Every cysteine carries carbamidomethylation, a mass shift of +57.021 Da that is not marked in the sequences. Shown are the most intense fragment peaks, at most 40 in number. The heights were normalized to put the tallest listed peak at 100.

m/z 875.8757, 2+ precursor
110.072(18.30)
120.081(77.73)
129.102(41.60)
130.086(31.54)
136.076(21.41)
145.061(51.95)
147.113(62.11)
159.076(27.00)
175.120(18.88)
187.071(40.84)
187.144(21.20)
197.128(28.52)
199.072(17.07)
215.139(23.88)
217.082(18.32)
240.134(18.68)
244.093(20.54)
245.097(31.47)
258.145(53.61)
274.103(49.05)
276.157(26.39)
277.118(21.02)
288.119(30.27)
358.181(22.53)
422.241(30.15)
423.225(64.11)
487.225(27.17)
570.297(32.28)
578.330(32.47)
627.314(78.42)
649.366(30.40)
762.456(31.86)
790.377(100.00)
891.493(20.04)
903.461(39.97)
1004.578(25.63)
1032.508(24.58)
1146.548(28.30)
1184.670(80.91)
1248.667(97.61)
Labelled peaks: 120.081 [imm(F)], 129.102 [y(1)-H2O], 130.086 [y(1)-NH3], 136.076 [imm(Y)], 145.061 [b(2)], 147.113 [y(1)], 159.076 [GE-CO internal], 187.071 [GE internal], 199.072 [ES-H2O internal], 217.082 [ES internal], 244.093 [EN internal], 258.145 [y(2)-H2O], 274.103 [b(3)], 276.157 [y(2)], 277.118 [FE internal], 423.225 [y(3)], 570.297 [y(4)], 627.314 [y(5)], 790.377 [y(6)], 903.461 [y(7)], 1032.508 [y(8)], 1146.548 [y(9)]
Putative IDs:
1. SGESDENEIYGFFEK [confident]
Mods: none
Formula: C77H107N17O30
Share of listed intensity explained: 61%
Bonds covered: 11 of 14
Observed mass: 1749.737 Da

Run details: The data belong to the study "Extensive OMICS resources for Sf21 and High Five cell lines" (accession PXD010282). Species listed for the study: Spodoptera frugiperda and Trichoplusia ni. Experimental condition: strain: Sf21; material: cells; extract: tryptic peptides, high pH reversed-phase prefractionated; method: MaxQuant Andromeda peak list, HCD FTMS. Digestion protease: trypsin. Charge deconvolution was applied to those fragments whose charge was readable.